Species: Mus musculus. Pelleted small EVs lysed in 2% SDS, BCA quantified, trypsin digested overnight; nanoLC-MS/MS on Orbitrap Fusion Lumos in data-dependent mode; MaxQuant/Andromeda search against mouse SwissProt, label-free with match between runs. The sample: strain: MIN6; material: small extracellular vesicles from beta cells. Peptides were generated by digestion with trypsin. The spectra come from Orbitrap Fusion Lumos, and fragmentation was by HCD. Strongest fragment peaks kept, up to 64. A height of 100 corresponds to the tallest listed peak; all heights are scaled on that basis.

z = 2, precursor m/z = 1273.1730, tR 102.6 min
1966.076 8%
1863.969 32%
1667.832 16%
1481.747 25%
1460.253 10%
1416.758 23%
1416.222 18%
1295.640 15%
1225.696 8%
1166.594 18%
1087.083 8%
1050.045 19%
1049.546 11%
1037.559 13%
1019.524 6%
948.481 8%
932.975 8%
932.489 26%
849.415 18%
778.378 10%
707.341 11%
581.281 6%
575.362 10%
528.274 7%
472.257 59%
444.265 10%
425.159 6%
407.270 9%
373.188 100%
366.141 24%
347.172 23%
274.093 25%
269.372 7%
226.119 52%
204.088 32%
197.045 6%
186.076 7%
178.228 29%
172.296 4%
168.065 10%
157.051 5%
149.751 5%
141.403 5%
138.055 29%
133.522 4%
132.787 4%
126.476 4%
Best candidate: (+26.02)-AQFVPLPVSVSVEFAVAATDC(+57.02)IAK (prob. 90%)
Modified residues: an acetaldehyde adduct on the N-terminus and carbamidomethylation on C21
Precursor error: +0.6 ppm
Explained intensity: 54%
Precursor neutral mass: 2544.331 Da
Order not shown by the fragments: A1-Q2, P5-L6, P7-V8, S9-V10, S11-V12, T19-K24
Matched peaks: 226.119 b2; 373.188 b3; 444.265 a4; 472.257 b4; 707.341 y6; 778.378 y7; 849.415 y8; 932.489 y18^2; 948.481 y9; 1019.524 y10; 1037.559 y20^2; 1087.083 y21^2; 1166.594 y11; 1295.640 y12; 1481.747 y14; 1667.832 y16; 1863.969 y18